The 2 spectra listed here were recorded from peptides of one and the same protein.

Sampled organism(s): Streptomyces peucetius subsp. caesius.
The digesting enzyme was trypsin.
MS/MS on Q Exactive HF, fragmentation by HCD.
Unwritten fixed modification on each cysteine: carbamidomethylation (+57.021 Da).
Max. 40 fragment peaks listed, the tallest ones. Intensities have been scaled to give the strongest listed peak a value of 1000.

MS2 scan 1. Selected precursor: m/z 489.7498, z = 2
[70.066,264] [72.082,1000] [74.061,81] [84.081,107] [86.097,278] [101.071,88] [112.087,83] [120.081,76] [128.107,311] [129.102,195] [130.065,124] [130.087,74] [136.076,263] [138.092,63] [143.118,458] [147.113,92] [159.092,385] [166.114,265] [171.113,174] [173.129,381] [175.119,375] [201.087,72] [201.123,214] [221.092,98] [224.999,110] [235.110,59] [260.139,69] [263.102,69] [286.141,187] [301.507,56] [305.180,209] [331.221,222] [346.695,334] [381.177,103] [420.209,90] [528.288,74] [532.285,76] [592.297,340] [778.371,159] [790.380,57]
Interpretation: VTWTADGTK
Confidence in the match: 99%
Interpreted peaks:
y(1)	147.113
y(3)	305.180
y(4)	420.209
y(6)	592.297
y(7)	778.371
b(2)	201.123
y(1)-18	129.102
y(1)-17	130.087
y(7)-17^2	381.177
a(2)	173.129
immonium V	72.082
immonium T	74.061
immonium K-17	84.081
immonium W	159.092

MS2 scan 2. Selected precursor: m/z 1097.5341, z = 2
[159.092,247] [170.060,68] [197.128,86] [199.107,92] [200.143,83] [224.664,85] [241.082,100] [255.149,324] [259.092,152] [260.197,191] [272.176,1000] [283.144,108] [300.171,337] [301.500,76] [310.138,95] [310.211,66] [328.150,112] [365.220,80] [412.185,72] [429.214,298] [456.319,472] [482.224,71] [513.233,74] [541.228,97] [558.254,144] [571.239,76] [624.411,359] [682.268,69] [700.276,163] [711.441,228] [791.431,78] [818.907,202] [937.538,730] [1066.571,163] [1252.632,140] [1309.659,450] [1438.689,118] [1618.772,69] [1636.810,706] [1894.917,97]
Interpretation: WIEEPTEGGEEPESPAPVLK
Confidence in the match: 99%
Interpreted peaks:
y(2)	260.197
y(4)	456.319
y(6)	624.411
y(7)	711.441
y(9)	937.538
y(10)	1066.571
y(12)	1252.632
y(13)	1309.659
y(14)	1438.689
y(16)	1636.810
y(16)^2	818.907
y(18)	1894.917
b(2)	300.171
b(3)	429.214
b(4)	558.254
a(2)	272.176
int. PV	197.128
int. PT	199.107
int. EE-18	241.082
int. EE	259.092
int. EPT-18	310.138
int. PVL	310.211
int. EPT	328.150
int. PAPV	365.220
int. PESPA	482.224
int. PTEGGE	571.239
immonium W	159.092

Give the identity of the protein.
YcnI family protein (OGH68_18250, A0ABY6I8G4).

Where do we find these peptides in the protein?
VTWTADGTK (108-116), WIEEPTEGGEEPESPAPVLK (155-174).

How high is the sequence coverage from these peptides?
The protein has 247 residues and they cover 29 of them (12%).